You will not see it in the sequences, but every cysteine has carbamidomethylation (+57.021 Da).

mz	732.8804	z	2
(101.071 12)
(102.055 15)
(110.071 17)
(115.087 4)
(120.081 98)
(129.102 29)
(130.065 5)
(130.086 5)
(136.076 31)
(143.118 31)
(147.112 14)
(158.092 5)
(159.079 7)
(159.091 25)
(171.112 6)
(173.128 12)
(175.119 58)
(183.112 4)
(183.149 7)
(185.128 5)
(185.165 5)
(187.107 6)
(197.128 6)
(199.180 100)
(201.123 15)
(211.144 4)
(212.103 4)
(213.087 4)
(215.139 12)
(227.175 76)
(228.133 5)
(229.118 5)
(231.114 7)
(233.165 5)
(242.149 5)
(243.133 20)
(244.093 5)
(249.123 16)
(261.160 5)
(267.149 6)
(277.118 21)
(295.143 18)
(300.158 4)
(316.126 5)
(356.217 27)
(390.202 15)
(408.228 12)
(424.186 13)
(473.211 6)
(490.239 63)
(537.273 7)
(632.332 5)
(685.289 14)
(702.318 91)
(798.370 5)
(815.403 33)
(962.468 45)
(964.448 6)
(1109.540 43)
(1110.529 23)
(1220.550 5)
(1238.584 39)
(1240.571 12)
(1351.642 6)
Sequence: ILEFFLPDWER
Reliability: 99%
Not ruled out: none
Molecular formula: C72H101N15O18 | Error: +0.9 ppm | Matched intensity: 75% | Cleavages seen: 7 of 10 | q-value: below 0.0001 | Protein match: Protein kinase domain-containing protein (PTTT1_LOCUS25786, A0A8J9T4J0) | Species: Phaeodactylum tricornutum | Precursor neutral mass: 1463.746 Da
Peak identities:
(101.071 12) <unassigned>
(102.055 15) <imm. E>
(110.071 17) <unassigned>
(115.087 4) <unassigned>
(120.081 98) <imm. F>
(129.102 29) <unassigned>
(130.065 5) <unassigned>
(130.086 5) <unassigned>
(136.076 31) <unassigned>
(143.118 31) <unassigned>
(147.112 14) <unassigned>
(158.092 5) <y1-NH3>
(159.079 7) <unassigned>
(159.091 25) <imm. W>
(171.112 6) <unassigned>
(173.128 12) <unassigned>
(175.119 58) <y1>
(183.112 4) <unassigned>
(183.149 7) <LP-CO internal>
(185.128 5) <unassigned>
(185.165 5) <unassigned>
(187.107 6) <unassigned>
(197.128 6) <unassigned>
(199.180 100) <a2>
(201.123 15) <unassigned>
(211.144 4) <LP internal>
(212.103 4) <unassigned>
(213.087 4) <PD internal>
(215.139 12) <LE-CO internal>
(227.175 76) <b2>
(228.133 5) <unassigned>
(229.118 5) <unassigned>
(231.114 7) <unassigned>
(233.165 5) <FL-CO internal>
(242.149 5) <unassigned>
(243.133 20) <LE internal>
(244.093 5) <unassigned>
(249.123 16) <EF-CO internal>
(261.160 5) <FL internal>
(267.149 6) <FF-CO internal>
(277.118 21) <EF internal>
(295.143 18) <FF internal>
(300.158 4) <unassigned>
(316.126 5) <WE internal>
(356.217 27) <b3>
(390.202 15) <LEF internal>
(408.228 12) <FFL internal>
(424.186 13) <EFF internal>
(473.211 6) <y3-NH3>
(490.239 63) <y3>
(537.273 7) <LEFF internal>
(632.332 5) <unassigned>
(685.289 14) <y5-NH3>
(702.318 91) <y5>
(798.370 5) <y6-NH3>
(815.403 33) <y6>
(962.468 45) <y7>
(964.448 6) <unassigned>
(1109.540 43) <y8>
(1110.529 23) <unassigned>
(1220.550 5) <unassigned>
(1238.584 39) <y9>
(1240.571 12) <unassigned>
(1351.642 6) <unassigned>

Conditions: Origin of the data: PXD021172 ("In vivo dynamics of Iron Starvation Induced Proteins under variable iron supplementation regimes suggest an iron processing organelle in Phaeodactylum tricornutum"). The biological material was derived from Phaeodactylum tricornutum. Experimental condition: material: cells. Protease: trypsin. Acquisition was done on Q Exactive Plus.